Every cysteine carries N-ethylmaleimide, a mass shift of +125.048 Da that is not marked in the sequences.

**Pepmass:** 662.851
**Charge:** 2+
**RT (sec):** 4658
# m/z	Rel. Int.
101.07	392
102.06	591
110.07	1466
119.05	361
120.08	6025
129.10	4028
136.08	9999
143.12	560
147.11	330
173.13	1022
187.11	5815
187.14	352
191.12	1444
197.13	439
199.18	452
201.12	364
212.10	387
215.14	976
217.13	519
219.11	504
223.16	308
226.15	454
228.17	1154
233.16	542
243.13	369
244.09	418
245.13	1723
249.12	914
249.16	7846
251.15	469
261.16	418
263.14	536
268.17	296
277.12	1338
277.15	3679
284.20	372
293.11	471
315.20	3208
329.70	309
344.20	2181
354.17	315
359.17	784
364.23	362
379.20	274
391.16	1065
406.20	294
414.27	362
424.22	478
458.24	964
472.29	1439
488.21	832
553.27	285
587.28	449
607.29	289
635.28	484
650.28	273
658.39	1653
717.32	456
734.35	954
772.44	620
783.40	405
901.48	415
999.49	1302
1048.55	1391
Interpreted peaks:
187.11: y2 +PA
315.20: y3 +K
414.27: y4 +V
658.39: y6 +PF
329.70: y6^2+
772.44: y7 +N
901.48: y8 +E
1048.55: y9 +F
277.15: b2 +YL
424.22: b3 +F
553.27: b4 +E
650.28: b5-17
249.16: a2
212.10: internal NP
217.13: internal PF-28
226.15: internal KP
228.17: internal VK
233.16: internal LF-28
244.09: internal EN
245.13: internal PF
249.12: internal FE-28
261.16: internal LF
277.12: internal FE
344.20: internal PFV
359.17: internal NPF
391.16: internal FEN
458.24: internal NPFV
472.29: internal PFVK
488.21: internal FENP
102.06: imm. E
120.08: imm. F
136.08: imm. Y
Assignment: YLFENPFVKPA
Chance of being right: 99%
PTMs: none; Chemical formula: C66H93N13O16; Matched intensity: 73%; Protein match: Troponin T (tnt-2, Q7Z072); Protein positions: 327-337; Taxon: Caenorhabditis elegans; Observed mass: 1323.687 Da; Specificity: one end was not made by the enzyme; Order taken from the database: Y1-L2, P6-F7, P10-A11

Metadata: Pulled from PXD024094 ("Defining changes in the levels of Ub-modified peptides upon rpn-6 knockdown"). The sample derives from Caenorhabditis elegans. Worms lysed in urea, trypsin digested, diGly (K-ε-GG) antibody enrichment of Ub-peptides, C18 StageTip cleanup, label-free LC-MS/MS on Q Exactive Plus. Conditions of this sample: material: whole worms; genotype: wild type; time: day 5 of adulthood; extract: diGly (K-ε-GG) peptide enrichment; treatment: vector RNAi (control). Protein digestion was performed with trypsin. Spectra were acquired by HCD fragmentation.